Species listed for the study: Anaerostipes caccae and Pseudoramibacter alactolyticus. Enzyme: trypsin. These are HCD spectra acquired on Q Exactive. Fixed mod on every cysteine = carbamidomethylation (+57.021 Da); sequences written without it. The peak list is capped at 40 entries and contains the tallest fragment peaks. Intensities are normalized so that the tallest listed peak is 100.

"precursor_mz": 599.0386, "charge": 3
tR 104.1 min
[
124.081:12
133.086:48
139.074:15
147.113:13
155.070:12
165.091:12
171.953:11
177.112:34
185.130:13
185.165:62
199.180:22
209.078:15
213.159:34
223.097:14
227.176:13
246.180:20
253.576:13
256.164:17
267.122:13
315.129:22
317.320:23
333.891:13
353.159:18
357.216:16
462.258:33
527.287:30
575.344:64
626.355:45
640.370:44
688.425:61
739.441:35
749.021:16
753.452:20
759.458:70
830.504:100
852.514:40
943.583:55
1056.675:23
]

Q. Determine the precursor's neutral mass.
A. 1794.094 Da. Working: subtract the proton mass 1.00728 from the m/z, then multiply by 3.

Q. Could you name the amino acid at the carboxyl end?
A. Lysine (K).

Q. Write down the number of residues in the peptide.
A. The peptide is 18 residues long.

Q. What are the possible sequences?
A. VLGADAVLLIAAILSEVK 0.99

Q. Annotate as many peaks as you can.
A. {"147.113": "y1+", "246.180": "y2+", "462.258": "y4+", "575.344": "y5+", "688.425": "y6+", "759.458": "y7+", "830.504": "y8+", "943.583": "y9+", "1056.675": "y10+", "213.159": "b2+", "527.287": "b6+", "626.355": "b7+", "739.441": "b8+", "852.514": "b9+", "357.216": "y3-H2O+", "185.165": "a2+", "185.130": "int IA", "199.180": "int LL-CO", "227.176": "int LL", "256.164": "int IAA", "315.129": "int GADA"}

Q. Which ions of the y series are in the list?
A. y1, y2, y4, y5, y6, y7, y8, y9 and y10.

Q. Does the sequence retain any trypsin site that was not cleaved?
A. No, none.